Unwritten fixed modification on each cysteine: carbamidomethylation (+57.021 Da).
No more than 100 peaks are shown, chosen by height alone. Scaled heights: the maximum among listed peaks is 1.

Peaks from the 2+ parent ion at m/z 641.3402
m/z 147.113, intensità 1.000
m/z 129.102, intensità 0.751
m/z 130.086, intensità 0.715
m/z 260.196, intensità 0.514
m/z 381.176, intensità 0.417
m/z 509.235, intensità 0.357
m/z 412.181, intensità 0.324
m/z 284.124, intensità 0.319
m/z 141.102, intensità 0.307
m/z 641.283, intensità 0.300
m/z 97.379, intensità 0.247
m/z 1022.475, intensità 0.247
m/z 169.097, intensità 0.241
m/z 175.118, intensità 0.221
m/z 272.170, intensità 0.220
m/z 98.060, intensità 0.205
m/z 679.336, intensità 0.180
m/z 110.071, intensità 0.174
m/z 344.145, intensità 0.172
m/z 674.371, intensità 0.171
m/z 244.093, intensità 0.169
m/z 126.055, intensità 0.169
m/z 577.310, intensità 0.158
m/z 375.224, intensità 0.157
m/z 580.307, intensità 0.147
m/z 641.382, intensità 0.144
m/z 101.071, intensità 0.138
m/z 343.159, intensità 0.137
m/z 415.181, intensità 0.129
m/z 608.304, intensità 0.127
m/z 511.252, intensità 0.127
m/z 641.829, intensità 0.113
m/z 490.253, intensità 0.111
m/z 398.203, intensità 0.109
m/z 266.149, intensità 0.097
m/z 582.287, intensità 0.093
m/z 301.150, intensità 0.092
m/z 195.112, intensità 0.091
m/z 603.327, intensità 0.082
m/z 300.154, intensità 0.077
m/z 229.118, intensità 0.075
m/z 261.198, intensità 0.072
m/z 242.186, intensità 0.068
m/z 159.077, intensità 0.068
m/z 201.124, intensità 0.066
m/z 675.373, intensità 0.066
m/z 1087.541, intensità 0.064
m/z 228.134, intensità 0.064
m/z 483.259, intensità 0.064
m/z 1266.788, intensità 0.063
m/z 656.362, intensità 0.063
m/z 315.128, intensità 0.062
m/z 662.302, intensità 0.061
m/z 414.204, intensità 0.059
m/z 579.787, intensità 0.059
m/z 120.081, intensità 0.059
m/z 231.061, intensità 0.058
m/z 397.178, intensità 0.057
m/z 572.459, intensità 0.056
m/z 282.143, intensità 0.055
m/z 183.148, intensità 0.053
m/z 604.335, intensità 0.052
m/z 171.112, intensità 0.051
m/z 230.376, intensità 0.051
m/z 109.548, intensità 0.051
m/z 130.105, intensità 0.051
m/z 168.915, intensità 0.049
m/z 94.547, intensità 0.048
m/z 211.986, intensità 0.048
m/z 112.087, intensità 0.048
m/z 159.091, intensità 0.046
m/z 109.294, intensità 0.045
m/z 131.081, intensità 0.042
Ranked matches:
#1 PPADQVALDDLK [0.99]
Formula: C56H92N14O20 | Calculated mass: 1280.6612 Da | Matched intensity: 70% | Bond coverage: 10 of 11 | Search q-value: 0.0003 | Species: Chlamydomonas reinhardtii | Cleavage: one end was not made by the enzyme
Annotation: y1 at 147.113, y2 at 260.196, y3 at 375.224, y4 at 490.253, y6 at 674.371, b2 at 195.112, b3 at 266.149, b4 at 381.176, b5 at 509.235, b6 at 608.304, b7 at 679.336, b10 at 1022.475, y1-H2O at 129.102, y1-NH3 at 130.086, y2-H2O at 242.186, y6-H2O at 656.362, a6 at 580.307, int. PA-CO at 141.102, int. PA at 169.097, int. VA at 171.112, int. LD-CO at 201.124, int. QV at 228.134, int. LD at 229.118, int. DD at 231.061, int. DQ at 244.093, int. PAD at 284.124, int. ALD at 300.154, int. ADQ at 315.128, int. DQV at 343.159, int. LDD at 344.145, int. PADQ at 412.181, int. ALDD at 415.181, int. PADQV at 511.252, int. PADQVA at 582.287, Imm-Q at 101.071, y1-H2O M+1 at 130.105, y2 M+1 at 261.198, y6 M+1 at 675.373

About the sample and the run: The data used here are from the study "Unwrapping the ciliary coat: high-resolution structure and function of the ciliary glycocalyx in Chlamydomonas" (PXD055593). The biological material was derived from Chlamydomonas reinhardtii. Experimental condition: strain: M32; genotype: wild type; material: isolated cilia. Proteolytic enzyme: trypsin. Peptides were fragmented with HCD and the spectra were recorded on Q Exactive HF.